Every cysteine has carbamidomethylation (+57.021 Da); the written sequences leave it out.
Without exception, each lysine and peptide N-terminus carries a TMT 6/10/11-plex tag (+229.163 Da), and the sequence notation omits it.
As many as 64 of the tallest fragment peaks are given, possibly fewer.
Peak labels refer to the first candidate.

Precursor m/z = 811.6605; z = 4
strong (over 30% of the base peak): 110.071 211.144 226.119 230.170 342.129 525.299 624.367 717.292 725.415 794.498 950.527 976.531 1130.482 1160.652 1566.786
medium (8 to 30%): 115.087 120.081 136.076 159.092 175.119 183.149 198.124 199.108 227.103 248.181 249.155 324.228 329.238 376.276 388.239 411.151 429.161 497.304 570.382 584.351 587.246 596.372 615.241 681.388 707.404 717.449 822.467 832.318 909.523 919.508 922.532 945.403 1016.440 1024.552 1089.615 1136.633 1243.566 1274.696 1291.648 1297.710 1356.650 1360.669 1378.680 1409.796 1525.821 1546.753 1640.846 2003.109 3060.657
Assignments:
175.12	y1 +R
717.29	y5
832.32	y6 +D
945.40	y7 +I
1016.44	y8 +A
1130.48	y9 +N
1243.57	y10 +I
1356.65	y11 +L
1566.79	y13 +PL
388.24	b2 +AS
525.30	b3 +H
624.37	b4 +V
725.42	b5 +T
822.47	b6 +P
950.53	b7 +Q
1291.65	b10 +PED
1378.68	b11 +S
707.40	b5-H2O
1360.67	b11-H2O
1546.75	b12-H2O
497.30	a3
596.37	a4
922.53	a7
183.15	int. IP-CO
198.12	int. PQ-CO
199.11	int. TP
211.14	int. IP
226.12	int. PQ
227.10	int. PE
324.23	int. IPL
342.13	int. PED
429.16	int. PEDS
615.24	int. PEDSW
110.07	imm. H
159.09	imm. W
230.17	intact tag
ID: ASHVTPQPEDSWIPLLINAIDHCMNR (99%)
Modified residues: only the fixed ones
Elemental formula: C139[13C]4H224N39[15N]O42S2
Calculated monoisotopic mass: 3242.6168 Da
Error: -1.2 ppm
Intensity explained: 69%
Bonds covered: 17 of 25
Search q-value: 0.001
From protein: Cyclin-D1-binding protein 1 (CCNDBP1, O95273)
Location: 324-349
Protein's organism: Homo sapiens
Precursor neutral mass: 3242.613 Da
Order taken from the database: A1-S2, P8-D10, W12-I13, P14-L15, H22-N25

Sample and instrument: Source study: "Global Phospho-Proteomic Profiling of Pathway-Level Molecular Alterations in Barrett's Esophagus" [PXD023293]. The origin of the sample is Homo sapiens. Sample details: material: esophageal biopsy; multiplexed: Barrett's esophagus, paired adjacent normal and non-Barrett's control biopsies. Protease for the digest: trypsin. Recorded on Q Exactive HF-X. Charge deconvolution was applied to those fragments whose charge was readable.